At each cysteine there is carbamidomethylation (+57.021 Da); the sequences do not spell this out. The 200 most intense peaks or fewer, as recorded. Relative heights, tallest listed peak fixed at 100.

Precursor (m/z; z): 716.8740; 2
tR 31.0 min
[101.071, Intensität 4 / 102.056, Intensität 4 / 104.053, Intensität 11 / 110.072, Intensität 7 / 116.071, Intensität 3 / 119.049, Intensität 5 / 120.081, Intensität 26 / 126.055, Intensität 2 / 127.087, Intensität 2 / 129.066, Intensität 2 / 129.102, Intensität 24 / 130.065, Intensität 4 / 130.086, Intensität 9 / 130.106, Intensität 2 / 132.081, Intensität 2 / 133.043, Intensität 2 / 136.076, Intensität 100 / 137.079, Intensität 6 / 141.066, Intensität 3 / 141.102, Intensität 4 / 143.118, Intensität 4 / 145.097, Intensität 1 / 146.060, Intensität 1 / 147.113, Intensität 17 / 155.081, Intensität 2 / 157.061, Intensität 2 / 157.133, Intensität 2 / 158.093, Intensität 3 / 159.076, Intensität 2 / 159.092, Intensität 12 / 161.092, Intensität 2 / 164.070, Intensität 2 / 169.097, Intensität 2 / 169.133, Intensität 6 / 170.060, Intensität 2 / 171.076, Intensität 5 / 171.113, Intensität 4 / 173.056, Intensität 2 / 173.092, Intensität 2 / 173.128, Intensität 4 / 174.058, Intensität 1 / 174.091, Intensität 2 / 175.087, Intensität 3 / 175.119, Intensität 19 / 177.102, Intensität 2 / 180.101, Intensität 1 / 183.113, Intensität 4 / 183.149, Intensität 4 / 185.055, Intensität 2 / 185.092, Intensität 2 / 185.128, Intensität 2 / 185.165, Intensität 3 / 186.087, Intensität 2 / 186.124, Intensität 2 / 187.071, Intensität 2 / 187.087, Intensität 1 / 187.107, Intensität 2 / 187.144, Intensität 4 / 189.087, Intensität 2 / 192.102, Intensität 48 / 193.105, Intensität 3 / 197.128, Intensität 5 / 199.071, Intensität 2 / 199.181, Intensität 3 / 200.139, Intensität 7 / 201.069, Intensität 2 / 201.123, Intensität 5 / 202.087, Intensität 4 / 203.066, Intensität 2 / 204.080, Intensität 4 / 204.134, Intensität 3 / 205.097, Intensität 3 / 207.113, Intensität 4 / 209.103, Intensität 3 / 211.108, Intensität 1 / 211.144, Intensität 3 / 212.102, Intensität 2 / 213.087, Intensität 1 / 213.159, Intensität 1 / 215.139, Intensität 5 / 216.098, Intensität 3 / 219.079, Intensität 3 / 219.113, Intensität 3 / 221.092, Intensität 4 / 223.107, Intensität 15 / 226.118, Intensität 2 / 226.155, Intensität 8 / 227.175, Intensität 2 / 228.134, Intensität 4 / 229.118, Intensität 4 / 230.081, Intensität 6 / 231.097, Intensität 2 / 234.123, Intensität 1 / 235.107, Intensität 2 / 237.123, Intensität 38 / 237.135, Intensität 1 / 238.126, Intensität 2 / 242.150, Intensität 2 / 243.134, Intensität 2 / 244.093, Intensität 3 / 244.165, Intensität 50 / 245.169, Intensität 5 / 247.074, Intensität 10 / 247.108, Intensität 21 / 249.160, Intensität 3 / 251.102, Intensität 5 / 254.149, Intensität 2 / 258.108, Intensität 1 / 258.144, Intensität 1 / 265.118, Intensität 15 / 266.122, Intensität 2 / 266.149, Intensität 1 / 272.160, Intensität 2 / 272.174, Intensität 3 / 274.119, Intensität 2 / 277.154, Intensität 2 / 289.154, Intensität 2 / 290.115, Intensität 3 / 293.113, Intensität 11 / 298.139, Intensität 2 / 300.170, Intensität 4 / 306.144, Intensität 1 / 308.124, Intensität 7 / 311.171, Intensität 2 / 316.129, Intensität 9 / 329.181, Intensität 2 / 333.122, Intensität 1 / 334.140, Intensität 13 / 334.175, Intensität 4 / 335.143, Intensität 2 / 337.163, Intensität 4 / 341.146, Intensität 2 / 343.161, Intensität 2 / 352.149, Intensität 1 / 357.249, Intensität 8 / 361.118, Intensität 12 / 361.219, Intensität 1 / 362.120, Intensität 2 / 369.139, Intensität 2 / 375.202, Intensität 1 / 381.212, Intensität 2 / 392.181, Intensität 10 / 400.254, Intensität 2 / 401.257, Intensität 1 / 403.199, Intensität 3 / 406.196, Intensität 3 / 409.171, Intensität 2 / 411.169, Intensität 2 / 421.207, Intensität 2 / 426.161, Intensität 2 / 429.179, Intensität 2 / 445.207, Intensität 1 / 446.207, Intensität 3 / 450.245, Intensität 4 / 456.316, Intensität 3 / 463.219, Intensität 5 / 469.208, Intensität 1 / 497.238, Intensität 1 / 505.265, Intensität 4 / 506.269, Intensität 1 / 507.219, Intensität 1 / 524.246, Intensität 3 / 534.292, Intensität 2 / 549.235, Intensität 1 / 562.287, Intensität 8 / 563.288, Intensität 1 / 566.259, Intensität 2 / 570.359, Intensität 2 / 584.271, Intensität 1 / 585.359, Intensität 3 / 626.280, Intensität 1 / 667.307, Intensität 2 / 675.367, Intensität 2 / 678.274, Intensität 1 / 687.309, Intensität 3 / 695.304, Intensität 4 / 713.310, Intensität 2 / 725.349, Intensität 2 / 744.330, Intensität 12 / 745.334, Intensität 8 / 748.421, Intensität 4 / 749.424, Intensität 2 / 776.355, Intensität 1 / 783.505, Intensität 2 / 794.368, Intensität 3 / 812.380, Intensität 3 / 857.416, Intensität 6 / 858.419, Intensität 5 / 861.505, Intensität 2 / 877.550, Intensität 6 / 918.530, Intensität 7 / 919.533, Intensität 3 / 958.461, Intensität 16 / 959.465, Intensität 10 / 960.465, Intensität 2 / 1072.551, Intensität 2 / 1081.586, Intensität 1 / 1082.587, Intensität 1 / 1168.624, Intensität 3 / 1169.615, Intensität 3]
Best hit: YTSYGLYEVIPK [99%]
Mods: none
Elemental formula: C69H101N13O20
Calculated mass: 1431.7286 Da
Mass error: +3.4 ppm
Cleavages seen: 10 of 11
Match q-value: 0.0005
Fragment matches: {"147.113": "y1", "244.165": "y2", "357.249": "y3", "456.316": "y4", "585.359": "y5", "748.421": "y6", "861.505": "y7", "918.530": "y8", "1081.586": "y9", "1168.624": "y10", "265.118": "b2", "352.149": "b3", "129.102": "y1-H2O", "130.086": "y1-NH3", "226.155": "y2-H2O", "247.108": "b2-H2O", "334.140": "b3-H2O", "667.307": "b6-H2O", "237.123": "a2", "290.115": "internal-SYG-H2O", "308.124": "internal-SYG", "334.175": "internal-YGL", "392.181": "internal-YEV", "406.196": "internal-LYE", "409.171": "internal-TSYG", "421.207": "internal-SYGL", "463.219": "internal-GLYE", "497.238": "internal-YGLY", "505.265": "internal-LYEV", "102.056": "immonium E", "136.076": "immonium Y", "130.106": "y1-H2O isotope", "137.079": "immonium Y isotope", "238.126": "a2 isotope", "245.169": "y2 isotope", "266.122": "b2 isotope", "335.143": "b3-H2O isotope", "506.269": "internal-LYEV isotope", "749.424": "y6 isotope", "919.533": "y8 isotope", "1082.587": "y9 isotope"}

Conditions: Digestion was done with trypsin. Fragmentation was carried out by HCD, with Q Exactive as the instrument.